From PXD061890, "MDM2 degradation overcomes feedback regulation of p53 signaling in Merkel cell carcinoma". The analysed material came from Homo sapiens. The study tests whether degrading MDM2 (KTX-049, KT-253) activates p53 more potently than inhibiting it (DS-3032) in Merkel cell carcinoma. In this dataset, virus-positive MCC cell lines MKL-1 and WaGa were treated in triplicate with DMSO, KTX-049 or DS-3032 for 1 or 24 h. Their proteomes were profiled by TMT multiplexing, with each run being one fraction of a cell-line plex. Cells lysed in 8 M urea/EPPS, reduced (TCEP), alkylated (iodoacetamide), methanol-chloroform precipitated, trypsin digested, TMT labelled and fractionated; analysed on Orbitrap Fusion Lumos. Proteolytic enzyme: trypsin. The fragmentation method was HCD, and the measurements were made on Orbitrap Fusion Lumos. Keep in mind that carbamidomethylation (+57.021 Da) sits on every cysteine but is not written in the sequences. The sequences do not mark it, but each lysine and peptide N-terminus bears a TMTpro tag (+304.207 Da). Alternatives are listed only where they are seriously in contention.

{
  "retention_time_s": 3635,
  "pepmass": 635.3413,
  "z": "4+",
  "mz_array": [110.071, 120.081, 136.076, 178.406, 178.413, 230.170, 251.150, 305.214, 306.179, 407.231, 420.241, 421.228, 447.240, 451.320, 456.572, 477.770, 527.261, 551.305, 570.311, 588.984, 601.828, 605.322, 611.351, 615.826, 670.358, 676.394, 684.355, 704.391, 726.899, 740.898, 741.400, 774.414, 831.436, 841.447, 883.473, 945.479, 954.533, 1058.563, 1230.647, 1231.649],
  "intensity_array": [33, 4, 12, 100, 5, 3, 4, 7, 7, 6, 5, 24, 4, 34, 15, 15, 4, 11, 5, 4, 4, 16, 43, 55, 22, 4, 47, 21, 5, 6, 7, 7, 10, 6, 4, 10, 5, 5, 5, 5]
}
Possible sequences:
1. DGQVHLFEHILNGYCK (confidence 0.99)
Modifications: only the fixed ones
Formula: C102[13C]14H178N26[15N]4O31S
Monoisotopic mass: 2537.3346 Da
Mass error: +0.6 ppm
Species: Homo sapiens
Precursor neutral mass: 2537.336 Da
Order not fixed by the main ion series: G2-Q3
Peak identities:
615.826	b8^2+
684.355	b9^2+
611.351	y2
451.320	y1
110.071	H immonium
421.228	b5^2+
704.391	b4
605.322	b3
456.572	b9^3+
477.770	b6^2+
136.076	Y immonium
551.305	b7^2+
831.436	y4
945.479	y5
741.400	b10^2+ isotope
306.179	y2^2+
774.414	y3
305.214	tag ion
740.898	b10^2+
841.447	b5
1231.649	b8 isotope
420.241	b1
1230.647	b8
954.533	b6
1058.563	y6
251.150	HL internal
588.984	b13^3+
676.394	a4
527.261	HLFE internal
120.081	F immonium